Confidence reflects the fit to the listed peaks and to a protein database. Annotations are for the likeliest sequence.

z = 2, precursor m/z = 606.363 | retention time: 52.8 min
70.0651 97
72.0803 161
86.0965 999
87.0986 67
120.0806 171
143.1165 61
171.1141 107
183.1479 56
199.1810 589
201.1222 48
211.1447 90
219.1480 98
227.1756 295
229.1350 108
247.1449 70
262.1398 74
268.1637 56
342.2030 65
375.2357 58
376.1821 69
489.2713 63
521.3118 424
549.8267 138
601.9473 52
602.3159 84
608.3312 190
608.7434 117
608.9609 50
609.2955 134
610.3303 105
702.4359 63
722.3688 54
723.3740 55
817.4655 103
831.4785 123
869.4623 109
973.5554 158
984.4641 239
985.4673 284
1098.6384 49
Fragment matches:
262.1398	y2 +DK
702.4359	y6
831.4785	y7 +E
521.3118	y9++ +PL
1098.6384	y10 +G
549.8267	y10++
171.1141	b2 +IG
268.1637	b3 +P
143.1165	a2
70.0651	immonium P
86.0965	immonium L/I
87.0986	immonium L/I iso1
Assignment: IGPLETILLDK
How sure: near certain, 99%
Alternative assignments: none in contention
Mods: none; Share of listed intensity explained: 38%; Cleavages seen: 6 of 10; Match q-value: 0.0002; Taxon: Methylotuvimicrobium alcaliphilum
Likely co-fragmented peptide: IIDFLADEFK (2+, m/z 605.82): b2 227.1756, b3 342.2030, b4 489.2713, y6 722.3688, y8 984.4641

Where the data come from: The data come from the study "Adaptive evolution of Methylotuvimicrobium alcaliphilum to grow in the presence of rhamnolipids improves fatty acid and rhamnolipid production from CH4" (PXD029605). The material is from Methylotuvimicrobium alcaliphilum 20Z. Conditions of this sample: material: cells; medium: Pi medium with methane. Cleavage enzyme: trypsin. The experiment used 6550 iFunnel Q-TOF LC/MS as its mass spectrometer.